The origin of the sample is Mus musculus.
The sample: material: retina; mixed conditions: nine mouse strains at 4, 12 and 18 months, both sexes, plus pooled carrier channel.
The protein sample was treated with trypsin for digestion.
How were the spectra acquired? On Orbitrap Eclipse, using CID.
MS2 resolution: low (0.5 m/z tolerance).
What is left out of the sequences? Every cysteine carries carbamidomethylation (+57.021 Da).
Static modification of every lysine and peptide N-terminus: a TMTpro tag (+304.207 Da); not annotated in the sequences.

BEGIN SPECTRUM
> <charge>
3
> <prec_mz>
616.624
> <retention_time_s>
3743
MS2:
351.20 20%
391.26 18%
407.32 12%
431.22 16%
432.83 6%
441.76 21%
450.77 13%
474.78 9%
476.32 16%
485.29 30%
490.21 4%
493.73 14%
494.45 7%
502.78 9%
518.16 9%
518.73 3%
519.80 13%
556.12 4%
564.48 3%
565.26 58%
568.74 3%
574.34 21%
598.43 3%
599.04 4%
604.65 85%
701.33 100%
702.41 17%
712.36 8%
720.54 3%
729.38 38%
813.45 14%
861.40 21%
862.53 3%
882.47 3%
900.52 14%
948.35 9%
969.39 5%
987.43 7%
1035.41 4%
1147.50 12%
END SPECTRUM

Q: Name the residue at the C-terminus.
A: Residue: arginine (R).

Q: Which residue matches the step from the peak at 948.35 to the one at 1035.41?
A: For a gap of 87.06, the match is serine (S), with residue mass 87.03.

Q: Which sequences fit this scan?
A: MEFTSSCPNVSER - very high, 99%

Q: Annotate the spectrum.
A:
391.26,y3 +SER
490.21,y4 +V
701.33,y6 +PN
351.20,y6++
861.40,y7 +C
431.22,y7++
948.35,y8 +S
474.78,y8++
1035.41,y9 +S
518.16,y9++
568.74,y10++ +T
565.26,b2 +ME
712.36,b3 +F
813.45,b4 +T
407.32,b4++
900.52,b5 +S
450.77,b5++
987.43,b6 +S
494.45,b6++
1147.50,b7 +C
574.34,b7++
729.38,b10++ +PNV
882.47,b5-H2O
969.39,b6-H2O
485.29,b6-H2O++
720.54,b10-H2O++
702.41,y6 M+1
862.53,y7 M+1

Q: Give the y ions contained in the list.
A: y3, y4, y6, y7, y8, y9 and y10.